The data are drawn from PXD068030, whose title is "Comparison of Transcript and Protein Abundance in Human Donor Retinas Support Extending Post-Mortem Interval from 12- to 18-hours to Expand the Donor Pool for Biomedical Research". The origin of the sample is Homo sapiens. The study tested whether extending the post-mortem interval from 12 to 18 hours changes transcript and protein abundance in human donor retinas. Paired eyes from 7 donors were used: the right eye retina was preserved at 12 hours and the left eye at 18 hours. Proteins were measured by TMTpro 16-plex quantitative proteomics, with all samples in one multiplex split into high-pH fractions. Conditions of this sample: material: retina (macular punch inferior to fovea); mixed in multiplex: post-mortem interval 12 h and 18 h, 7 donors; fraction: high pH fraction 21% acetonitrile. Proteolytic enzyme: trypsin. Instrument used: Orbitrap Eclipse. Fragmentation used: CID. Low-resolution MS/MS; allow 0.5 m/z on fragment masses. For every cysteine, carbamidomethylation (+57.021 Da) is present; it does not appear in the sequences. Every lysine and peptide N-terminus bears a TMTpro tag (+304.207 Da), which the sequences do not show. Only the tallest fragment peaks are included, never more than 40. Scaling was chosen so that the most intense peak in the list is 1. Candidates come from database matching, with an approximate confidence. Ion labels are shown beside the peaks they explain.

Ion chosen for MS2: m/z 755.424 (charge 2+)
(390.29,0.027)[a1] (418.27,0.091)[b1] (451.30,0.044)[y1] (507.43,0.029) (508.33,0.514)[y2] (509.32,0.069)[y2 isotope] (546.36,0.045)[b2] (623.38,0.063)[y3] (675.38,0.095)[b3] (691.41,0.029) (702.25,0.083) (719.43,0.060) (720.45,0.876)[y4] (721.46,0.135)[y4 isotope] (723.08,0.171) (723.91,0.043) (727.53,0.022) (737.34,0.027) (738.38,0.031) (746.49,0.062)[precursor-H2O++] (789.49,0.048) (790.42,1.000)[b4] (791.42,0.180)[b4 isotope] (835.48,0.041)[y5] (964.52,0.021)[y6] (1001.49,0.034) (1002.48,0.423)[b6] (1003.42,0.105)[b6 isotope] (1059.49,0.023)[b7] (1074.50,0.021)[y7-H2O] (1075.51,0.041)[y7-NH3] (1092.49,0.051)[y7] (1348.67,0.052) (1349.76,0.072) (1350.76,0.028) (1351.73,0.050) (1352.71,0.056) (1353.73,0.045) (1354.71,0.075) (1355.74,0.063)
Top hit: IQEDPN(+0.98)GK (confidence 99%)
Mods: deamidation on N6
Calculated monoisotopic mass: 1508.8332 Da
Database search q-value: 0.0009
Organism: Homo sapiens
Residues whose order the peaks leave open: none